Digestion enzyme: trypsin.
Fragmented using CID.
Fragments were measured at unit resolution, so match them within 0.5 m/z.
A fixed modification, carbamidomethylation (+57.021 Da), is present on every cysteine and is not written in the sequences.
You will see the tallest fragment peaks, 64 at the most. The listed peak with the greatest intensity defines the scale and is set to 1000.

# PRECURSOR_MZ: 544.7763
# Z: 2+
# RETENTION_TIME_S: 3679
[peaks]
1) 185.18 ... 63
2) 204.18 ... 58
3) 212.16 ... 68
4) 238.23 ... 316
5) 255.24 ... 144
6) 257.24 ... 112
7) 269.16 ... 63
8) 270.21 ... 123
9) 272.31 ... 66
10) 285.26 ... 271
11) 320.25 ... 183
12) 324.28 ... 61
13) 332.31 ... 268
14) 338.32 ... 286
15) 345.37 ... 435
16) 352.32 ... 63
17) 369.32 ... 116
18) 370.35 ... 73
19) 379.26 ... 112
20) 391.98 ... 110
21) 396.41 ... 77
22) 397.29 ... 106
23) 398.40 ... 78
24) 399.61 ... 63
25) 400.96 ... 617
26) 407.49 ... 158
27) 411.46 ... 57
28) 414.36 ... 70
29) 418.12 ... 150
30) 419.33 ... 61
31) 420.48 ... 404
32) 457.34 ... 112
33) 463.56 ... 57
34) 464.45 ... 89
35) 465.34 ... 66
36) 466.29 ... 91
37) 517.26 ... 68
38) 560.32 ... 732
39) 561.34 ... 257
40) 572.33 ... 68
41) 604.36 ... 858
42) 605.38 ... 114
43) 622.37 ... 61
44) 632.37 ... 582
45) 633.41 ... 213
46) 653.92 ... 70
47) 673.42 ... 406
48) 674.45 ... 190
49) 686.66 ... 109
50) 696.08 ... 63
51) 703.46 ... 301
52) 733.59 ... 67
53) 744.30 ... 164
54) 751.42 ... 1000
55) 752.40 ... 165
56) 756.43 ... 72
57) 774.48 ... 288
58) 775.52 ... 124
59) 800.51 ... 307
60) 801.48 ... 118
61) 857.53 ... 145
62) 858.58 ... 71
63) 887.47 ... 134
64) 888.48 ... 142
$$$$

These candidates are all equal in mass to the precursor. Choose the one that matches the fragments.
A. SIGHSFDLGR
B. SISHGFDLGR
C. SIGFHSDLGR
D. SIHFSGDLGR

D = SIHFSGDLGR.

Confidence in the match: confident, 99%
Assignments: b3-H2O at 320.25; b3 at 338.32; y3 at 345.37; a4 at 457.34; y5 at 517.26; b5 at 572.33; y6 at 604.36; y6 M+1 at 605.38; y7-H2O at 733.59; b7 at 744.30; y7 at 751.42; y7 M+1 at 752.40; b8 at 857.53; b8 M+1 at 858.58; y8 at 888.48